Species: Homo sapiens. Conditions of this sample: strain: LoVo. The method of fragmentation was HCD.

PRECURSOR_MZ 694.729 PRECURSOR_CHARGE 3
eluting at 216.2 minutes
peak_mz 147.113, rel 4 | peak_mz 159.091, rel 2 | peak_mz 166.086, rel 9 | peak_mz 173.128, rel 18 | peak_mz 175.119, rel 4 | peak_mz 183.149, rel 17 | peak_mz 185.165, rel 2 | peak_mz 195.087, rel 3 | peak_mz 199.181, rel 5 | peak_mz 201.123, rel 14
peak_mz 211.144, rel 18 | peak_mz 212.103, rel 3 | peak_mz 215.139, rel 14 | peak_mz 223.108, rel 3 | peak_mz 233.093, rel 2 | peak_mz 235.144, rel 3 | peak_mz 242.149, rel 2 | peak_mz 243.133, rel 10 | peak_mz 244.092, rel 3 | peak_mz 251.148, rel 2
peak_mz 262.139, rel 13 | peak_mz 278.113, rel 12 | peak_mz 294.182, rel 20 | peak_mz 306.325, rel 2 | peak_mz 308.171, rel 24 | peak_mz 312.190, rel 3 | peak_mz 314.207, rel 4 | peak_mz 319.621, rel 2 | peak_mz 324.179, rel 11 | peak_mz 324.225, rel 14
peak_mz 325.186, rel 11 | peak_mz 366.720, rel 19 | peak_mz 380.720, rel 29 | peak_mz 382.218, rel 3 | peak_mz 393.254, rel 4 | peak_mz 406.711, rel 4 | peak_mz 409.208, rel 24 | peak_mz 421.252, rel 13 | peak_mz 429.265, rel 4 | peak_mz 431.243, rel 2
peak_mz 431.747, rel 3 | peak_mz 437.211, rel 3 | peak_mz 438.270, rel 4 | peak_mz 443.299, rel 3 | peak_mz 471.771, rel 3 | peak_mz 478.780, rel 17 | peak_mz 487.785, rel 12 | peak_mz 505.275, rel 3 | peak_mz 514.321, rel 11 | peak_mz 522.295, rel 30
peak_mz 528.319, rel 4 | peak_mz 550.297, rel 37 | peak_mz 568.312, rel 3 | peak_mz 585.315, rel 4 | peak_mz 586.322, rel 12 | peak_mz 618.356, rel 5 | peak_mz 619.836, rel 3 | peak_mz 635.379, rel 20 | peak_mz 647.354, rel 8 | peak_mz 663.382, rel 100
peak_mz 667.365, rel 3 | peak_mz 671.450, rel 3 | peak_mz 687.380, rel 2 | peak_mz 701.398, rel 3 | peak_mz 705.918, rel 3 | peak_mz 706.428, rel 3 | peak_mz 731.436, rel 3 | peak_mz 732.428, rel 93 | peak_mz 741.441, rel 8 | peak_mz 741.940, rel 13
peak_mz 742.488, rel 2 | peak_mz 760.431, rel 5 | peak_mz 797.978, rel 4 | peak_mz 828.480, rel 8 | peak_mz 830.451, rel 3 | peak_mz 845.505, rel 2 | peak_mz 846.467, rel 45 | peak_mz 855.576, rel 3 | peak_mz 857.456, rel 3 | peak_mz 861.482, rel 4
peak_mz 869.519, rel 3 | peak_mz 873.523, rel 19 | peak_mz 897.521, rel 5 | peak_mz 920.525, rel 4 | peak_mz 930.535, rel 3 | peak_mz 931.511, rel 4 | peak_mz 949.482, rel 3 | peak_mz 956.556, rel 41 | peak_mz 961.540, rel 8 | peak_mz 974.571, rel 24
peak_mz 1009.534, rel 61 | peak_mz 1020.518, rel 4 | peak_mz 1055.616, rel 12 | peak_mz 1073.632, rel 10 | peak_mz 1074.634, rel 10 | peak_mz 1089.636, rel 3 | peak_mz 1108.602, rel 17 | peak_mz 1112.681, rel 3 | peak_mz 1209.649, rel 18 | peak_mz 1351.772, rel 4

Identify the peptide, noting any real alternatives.
LGHIELPLTVYNPLLFDK
Match confidence: confident

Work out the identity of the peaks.
147.113: y1, 262.139: y2, 409.208: y3, 522.295: y4, 635.379: y5, 732.428: y6, 366.720: y6^2, 846.467: y7, 1009.534: y8, 505.275: y8^2, 1108.602: y9, 1209.649: y10, 308.171: b3, 421.252: b4, 550.297: b5, 663.382: b6, 760.431: b7, 380.720: b7^2, 873.523: b8, 974.571: b9, 487.785: b9^2, 1073.632: b10, 618.356: y5-17, 701.398: y12-18^2, 956.556: b9-18, 478.780: b9-18^2, 1055.616: b10-18, 528.319: b10-18^2, 667.365: b12-17^2, 828.480: b15-18^2, 173.128: internal TV-28, 183.149: internal LP-28, 195.087: internal GH, 201.123: internal TV, 211.144: internal LP, 212.103: internal NP, 215.139: internal LT, 243.133: internal IE, 251.148: internal HI, 278.113: internal YN, 294.182: internal PLT-18, 312.190: internal PLT, 314.207: internal LTV, 324.225: internal LPL, 325.186: internal NPL, 437.211: internal GHIE, 438.270: internal NPLL, 586.322: internal PLLFD, 1074.634: b10 isotope

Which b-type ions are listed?
b3, b4, b5, b6, b7, b8, b9 and b10.